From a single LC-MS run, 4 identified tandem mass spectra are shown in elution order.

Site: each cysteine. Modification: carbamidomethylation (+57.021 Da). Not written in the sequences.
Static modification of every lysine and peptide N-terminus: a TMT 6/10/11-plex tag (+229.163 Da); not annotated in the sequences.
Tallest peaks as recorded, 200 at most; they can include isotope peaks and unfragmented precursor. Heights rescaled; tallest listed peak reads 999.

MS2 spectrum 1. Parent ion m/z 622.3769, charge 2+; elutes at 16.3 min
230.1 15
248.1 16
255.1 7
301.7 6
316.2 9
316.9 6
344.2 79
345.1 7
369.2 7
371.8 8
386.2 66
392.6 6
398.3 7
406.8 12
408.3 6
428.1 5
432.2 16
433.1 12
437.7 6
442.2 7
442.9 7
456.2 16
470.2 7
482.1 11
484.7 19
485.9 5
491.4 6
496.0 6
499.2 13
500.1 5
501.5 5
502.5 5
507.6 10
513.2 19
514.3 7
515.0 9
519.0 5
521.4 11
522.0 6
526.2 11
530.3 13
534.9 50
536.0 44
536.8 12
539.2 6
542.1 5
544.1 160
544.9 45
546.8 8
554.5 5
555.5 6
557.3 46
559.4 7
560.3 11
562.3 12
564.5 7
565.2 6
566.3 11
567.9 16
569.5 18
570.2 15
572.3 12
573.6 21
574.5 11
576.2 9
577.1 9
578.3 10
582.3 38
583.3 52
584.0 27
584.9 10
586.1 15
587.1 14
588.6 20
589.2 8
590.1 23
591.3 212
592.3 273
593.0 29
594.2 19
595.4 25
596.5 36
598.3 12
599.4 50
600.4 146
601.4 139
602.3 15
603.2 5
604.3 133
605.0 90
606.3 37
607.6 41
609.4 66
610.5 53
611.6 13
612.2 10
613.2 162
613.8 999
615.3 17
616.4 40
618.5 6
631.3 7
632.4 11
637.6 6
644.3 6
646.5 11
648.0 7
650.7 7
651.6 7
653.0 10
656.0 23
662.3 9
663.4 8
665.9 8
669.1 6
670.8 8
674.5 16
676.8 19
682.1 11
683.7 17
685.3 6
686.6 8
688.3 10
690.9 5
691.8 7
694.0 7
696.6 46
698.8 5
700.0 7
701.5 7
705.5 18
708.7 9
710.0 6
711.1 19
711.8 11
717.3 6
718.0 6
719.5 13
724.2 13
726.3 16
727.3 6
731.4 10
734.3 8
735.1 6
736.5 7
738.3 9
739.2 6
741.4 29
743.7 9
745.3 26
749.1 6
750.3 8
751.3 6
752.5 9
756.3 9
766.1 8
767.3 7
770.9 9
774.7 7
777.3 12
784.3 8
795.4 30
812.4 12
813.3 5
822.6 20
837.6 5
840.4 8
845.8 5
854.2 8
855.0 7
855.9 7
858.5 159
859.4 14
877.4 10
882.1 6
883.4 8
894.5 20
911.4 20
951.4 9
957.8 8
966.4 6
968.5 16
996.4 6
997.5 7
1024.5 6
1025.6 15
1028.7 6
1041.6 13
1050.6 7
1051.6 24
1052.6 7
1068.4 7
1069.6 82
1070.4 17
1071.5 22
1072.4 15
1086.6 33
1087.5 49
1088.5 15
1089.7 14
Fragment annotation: y_8 (745.3) | y_9 +L (858.5) | b_1 +R (386.2) | b_5 (741.4) | b_9 (1069.6) | b_4-H2O (595.4) | b_6-NH3 (795.4) | b_7-NH3 (894.5) | b_9-H2O (1051.6) | y_9 M+1 (859.4) | b_9-H2O M+1 (1052.6)
Proposed peptide: RLGGQAVGTR
ID confidence: very strong, 99%
Monoisotopic mass: 1242.7360 Da
Intensity explained: 9%
Cleavages seen: 4 of 9
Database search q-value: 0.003
Protein: Laminin subunit alpha-5 (LAMA5, O15230)
Precursor neutral mass: 1242.739 Da

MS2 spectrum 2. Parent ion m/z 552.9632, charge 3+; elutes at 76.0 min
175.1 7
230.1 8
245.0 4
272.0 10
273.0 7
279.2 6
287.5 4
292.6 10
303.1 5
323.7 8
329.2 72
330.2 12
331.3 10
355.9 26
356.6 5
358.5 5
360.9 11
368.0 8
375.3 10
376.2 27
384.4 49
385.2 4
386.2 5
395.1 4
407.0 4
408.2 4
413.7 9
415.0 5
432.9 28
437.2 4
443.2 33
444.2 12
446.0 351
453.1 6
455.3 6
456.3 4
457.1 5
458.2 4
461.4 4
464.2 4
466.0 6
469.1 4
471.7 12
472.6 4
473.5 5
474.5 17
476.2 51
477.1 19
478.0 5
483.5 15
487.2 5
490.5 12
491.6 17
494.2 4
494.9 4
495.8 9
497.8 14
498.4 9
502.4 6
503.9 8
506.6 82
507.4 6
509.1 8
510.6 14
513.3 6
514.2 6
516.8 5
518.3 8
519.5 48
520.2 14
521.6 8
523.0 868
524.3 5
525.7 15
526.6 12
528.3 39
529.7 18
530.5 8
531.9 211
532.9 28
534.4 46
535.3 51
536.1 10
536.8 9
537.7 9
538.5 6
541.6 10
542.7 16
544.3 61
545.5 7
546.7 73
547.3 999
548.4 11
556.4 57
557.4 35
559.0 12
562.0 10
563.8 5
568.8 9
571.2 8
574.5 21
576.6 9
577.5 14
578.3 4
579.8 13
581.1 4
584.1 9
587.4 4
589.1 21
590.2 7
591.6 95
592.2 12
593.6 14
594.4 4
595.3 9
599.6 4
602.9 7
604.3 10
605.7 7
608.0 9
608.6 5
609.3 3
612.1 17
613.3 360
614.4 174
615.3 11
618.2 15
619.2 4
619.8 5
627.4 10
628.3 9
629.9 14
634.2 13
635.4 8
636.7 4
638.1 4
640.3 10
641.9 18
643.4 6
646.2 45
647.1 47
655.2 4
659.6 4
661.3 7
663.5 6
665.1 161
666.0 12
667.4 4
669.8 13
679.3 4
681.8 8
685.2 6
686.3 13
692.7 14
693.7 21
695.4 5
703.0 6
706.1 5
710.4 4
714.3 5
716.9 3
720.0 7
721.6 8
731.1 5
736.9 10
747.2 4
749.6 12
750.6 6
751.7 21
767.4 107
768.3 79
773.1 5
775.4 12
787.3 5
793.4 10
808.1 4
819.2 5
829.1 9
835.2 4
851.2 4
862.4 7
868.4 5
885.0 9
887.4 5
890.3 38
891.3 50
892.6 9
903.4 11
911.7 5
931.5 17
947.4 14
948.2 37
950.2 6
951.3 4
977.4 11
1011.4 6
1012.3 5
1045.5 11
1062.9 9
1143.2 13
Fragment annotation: y_3 +GPR (329.2) | y_4 +M[Oxidation] (476.2) | y_6 +GL (646.2) | y_8 +PM[Oxidation] (890.3) | y_8++ (446.0) | y_10++ +PG (523.0) | b_3 +GVG (443.2) | b_4 +L (556.4) | b_5 +G (613.3) | b_7 +PG (767.4) | b_7++ (384.4) | b_8++ +P (432.9) | b_9++ +M[Oxidation] (506.6) | b_11++ +GL (591.6) | b_12++ +M[Oxidation] (665.1) | a_4 (528.3) | p-H2O+++ (547.3) | b_3 M+1 (444.2) | y_4 M+1 (477.1) | b_5 M+1 (614.4)
Proposed peptide: GVGLGPGPM[Oxidation]GLM[Oxidation]GPR
ID confidence: very strong, 99%
Monoisotopic mass: 1655.8690 Da
Intensity explained: 62%
Cleavages seen: 8 of 14
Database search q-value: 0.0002
Protein: Collagen alpha-2(I) chain (COL1A2, P08123)
Precursor neutral mass: 1655.868 Da

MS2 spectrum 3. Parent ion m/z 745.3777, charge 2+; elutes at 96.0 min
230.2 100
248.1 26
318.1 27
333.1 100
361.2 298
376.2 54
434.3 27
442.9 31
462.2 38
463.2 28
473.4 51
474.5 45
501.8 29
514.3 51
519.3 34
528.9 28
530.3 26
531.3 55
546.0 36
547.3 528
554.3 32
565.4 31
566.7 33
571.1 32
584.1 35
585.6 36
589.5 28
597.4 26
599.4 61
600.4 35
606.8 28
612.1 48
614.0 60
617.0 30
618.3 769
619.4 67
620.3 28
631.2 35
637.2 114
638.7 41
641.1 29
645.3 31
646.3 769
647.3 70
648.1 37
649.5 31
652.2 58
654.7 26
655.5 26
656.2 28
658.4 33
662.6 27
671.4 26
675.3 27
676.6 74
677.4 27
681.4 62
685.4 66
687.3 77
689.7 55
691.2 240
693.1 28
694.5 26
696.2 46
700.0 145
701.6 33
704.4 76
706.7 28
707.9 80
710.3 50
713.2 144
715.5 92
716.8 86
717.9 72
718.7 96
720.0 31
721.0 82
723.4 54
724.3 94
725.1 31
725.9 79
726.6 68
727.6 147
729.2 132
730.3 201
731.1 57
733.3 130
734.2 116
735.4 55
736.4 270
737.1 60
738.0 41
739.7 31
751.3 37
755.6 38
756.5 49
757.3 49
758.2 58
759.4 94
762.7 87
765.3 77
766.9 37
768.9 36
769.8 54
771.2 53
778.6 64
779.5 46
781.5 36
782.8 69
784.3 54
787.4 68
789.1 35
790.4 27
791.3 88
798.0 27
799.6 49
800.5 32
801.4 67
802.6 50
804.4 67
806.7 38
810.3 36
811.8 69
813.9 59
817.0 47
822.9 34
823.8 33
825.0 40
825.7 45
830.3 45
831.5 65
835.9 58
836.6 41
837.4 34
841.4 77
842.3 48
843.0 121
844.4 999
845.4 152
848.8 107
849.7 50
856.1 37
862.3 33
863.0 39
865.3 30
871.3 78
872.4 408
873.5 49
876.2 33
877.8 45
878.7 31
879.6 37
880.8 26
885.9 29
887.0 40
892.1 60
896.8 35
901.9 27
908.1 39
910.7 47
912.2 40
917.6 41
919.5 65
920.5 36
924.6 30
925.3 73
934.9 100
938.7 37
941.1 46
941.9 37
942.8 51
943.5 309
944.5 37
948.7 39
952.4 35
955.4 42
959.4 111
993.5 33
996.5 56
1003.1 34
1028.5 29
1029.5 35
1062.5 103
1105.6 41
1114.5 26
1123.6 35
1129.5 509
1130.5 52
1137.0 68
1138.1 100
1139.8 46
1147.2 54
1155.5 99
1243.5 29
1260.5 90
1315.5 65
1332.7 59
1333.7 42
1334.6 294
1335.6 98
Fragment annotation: y_3 +VCR (434.3) | y_4 +P (531.3) | y_5 +S (618.3) | y_7 +PE (844.4) | y_8 +V (943.5) | y_9 +W (1129.5) | b_1 +M (361.2) | b_2 +W (547.3) | b_3 +V (646.3) | b_5 +PE (872.4) | b_6 +S (959.4) | b_8 +PV (1155.5) | y_6-NH3 (730.3) | a_1 (333.1) | a_2 (519.3) | p-H2O++ (736.4) | y_5 M+1 (619.4) | b_3 M+1 (647.3) | y_6-NH3 M+1 (731.1) | y_7 M+1 (845.4) | b_5 M+1 (873.5) | y_8 M+1 (944.5) | y_9 M+1 (1130.5)
Proposed peptide: MWVPESPVCR
ID confidence: very strong, 99%
Monoisotopic mass: 1488.7420 Da
Intensity explained: 38%
Cleavages seen: 7 of 9
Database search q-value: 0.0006
Protein: Junctional cadherin 5-associated protein (JCAD, Q9P266)
Precursor neutral mass: 1488.741 Da

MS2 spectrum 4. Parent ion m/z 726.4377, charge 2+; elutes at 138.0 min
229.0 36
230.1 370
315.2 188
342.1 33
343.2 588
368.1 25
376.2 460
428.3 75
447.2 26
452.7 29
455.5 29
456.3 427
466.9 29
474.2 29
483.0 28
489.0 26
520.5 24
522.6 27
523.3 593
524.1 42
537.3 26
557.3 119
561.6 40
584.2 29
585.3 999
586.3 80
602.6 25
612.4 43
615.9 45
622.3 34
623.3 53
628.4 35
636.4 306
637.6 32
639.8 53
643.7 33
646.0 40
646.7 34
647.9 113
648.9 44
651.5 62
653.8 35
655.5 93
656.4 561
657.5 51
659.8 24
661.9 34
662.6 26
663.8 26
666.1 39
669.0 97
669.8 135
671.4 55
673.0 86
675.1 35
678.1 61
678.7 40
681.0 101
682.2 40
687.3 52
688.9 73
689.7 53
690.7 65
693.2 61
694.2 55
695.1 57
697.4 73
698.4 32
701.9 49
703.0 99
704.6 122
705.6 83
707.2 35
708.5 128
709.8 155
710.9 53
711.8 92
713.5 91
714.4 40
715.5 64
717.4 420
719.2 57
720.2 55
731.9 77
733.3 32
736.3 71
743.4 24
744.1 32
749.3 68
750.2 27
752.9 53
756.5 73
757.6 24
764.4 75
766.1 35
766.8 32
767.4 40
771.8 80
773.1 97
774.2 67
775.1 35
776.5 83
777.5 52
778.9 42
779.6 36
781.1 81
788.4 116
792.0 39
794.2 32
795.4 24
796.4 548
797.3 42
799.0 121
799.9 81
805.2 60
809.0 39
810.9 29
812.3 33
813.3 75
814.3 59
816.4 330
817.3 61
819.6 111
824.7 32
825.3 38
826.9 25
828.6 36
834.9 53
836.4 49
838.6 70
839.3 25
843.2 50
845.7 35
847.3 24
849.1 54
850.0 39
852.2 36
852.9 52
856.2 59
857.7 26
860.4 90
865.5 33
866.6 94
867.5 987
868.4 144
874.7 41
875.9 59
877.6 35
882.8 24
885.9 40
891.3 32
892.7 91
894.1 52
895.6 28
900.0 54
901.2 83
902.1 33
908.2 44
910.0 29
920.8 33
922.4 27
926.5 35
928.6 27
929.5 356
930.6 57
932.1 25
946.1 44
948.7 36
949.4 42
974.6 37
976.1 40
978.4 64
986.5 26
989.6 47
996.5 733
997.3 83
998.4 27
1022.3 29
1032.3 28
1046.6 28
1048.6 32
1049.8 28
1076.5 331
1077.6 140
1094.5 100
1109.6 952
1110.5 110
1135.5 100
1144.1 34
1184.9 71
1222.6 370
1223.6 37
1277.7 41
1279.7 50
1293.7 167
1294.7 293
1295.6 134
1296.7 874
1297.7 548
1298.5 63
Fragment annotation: y_1 +K (376.2) | y_2 +F (523.3) | y_3 +I (636.4) | y_4 +C (796.4) | y_5 +A (867.5) | y_6 +E (996.5) | y_7 +L (1109.6) | b_1 +L (343.2) | b_2 +L (456.3) | b_3 +E (585.3) | b_4 +A (656.4) | b_5 +C (816.4) | b_6 +I (929.5) | b_7 +F (1076.5) | a_1 (315.2) | a_3 (557.3) | a_5 (788.4) | p-H2O++ (717.4) | y_2 M+1 (524.1) | b_3 M+1 (586.3) | b_4 M+1 (657.5) | y_4 M+1 (797.3) | b_5 M+1 (817.3) | y_5 M+1 (868.4) | b_6 M+1 (930.6) | y_6 M+1 (997.3) | b_7 M+1 (1077.6) | y_7 M+1 (1110.5)
Proposed peptide: LLEACIFK
ID confidence: very strong, 99%
Monoisotopic mass: 1450.8624 Da
Intensity explained: 47%
Cleavages seen: 7 of 7
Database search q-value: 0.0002
Protein: Nesprin-2 (SYNE2, Q8WXH0)
Precursor neutral mass: 1450.861 Da

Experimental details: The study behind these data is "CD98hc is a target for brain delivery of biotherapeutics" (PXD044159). Sampled organism(s): Homo sapiens. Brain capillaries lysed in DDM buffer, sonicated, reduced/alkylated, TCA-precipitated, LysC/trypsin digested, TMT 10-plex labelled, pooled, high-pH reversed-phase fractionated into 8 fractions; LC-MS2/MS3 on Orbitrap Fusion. enzyme=trypsin. Measured on Orbitrap Fusion (CID). Fragment m/z values are accurate only to about 0.5.